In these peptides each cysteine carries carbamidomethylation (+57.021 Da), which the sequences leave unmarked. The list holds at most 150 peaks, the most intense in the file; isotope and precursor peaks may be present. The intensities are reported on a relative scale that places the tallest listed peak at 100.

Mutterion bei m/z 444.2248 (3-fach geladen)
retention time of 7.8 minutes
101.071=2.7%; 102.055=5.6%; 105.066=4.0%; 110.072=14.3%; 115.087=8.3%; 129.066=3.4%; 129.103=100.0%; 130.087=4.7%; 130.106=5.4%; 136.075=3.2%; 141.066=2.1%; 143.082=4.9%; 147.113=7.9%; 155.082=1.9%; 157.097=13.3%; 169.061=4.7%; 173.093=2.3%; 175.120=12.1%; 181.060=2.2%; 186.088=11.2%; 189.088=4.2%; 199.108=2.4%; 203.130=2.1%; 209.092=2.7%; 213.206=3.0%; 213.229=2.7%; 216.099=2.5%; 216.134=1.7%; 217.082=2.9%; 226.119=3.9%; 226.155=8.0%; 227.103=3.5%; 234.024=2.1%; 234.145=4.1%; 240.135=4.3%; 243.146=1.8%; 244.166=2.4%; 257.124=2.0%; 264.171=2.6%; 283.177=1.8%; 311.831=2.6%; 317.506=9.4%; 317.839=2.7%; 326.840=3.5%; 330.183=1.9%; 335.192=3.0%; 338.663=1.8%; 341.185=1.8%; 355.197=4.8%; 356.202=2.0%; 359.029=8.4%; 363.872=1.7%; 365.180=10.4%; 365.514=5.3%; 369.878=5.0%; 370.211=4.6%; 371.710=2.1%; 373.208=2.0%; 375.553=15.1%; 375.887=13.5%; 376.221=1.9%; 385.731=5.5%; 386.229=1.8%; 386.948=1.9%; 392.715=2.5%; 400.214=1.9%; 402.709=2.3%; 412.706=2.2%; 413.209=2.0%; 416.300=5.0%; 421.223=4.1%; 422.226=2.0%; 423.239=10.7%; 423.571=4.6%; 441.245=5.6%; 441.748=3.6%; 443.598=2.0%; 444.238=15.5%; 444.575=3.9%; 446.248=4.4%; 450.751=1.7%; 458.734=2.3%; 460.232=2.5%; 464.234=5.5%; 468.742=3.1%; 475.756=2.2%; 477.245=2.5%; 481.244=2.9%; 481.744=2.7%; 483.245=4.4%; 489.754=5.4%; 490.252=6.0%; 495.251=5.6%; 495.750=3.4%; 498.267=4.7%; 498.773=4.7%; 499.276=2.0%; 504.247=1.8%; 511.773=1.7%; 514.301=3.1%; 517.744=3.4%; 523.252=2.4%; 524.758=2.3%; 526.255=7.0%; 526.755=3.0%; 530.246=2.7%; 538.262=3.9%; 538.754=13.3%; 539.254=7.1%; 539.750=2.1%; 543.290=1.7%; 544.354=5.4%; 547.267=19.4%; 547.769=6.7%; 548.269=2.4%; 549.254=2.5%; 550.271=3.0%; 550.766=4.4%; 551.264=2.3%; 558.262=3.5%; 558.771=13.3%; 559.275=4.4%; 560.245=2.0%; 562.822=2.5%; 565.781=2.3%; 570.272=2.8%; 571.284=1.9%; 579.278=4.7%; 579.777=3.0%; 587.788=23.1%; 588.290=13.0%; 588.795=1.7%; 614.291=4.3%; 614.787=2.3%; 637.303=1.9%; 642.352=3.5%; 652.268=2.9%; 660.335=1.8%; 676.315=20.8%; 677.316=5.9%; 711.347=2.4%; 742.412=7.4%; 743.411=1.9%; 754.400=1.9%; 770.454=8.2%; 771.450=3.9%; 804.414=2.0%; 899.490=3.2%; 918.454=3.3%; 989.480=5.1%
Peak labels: 147.113 y1, 234.145 y2, 335.192 y3, 464.234 y4, 676.315 y6, 338.663 y6++, 804.414 y7, 402.709 y7++, 918.454 y8, 989.480 y9, 495.251 y9++, 587.788 y11++, 157.097 b2, 130.087 y1-NH3, 216.134 y2-H2O, 550.271 y10-H2O++, 550.766 y10-NH3++, 579.278 y11-NH3++, 129.103 a2, 257.124 internal-GQA, 101.071 Imm-Q, 102.055 Imm-E, 130.106 a2 iso1, 495.750 y9++ iso1, 551.264 y10-NH3++ iso1, 579.777 y11-NH3++ iso1, 588.290 y11++ iso1, 588.795 y11++ iso2, 677.316 y6 iso1
Best candidate: GVGQANKPDETSK
P(correct): 99%
Next best: none found
Mods: none
Elemental formula: C54H91N17O22
Calculated monoisotopic mass: 1329.6525 Da
Matched intensity: 33%
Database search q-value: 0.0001
Protein match: Zinc finger protein 638 (ZNF638, Q14966)
Position in protein: 1366-1378
Protein's organism: Homo sapiens
Order not fixed by the main ion series: G1-V2, G3-Q4, P8-D9

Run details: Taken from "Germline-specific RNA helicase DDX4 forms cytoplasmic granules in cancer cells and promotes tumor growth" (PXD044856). The sample was taken from Homo sapiens. Sample details: treatment: anti-DDX4 immunoprecipitation; extract: immunoprecipitate. Digestion: trypsin. The instrument was LTQ Orbitrap Elite, and the fragmentation method was HCD.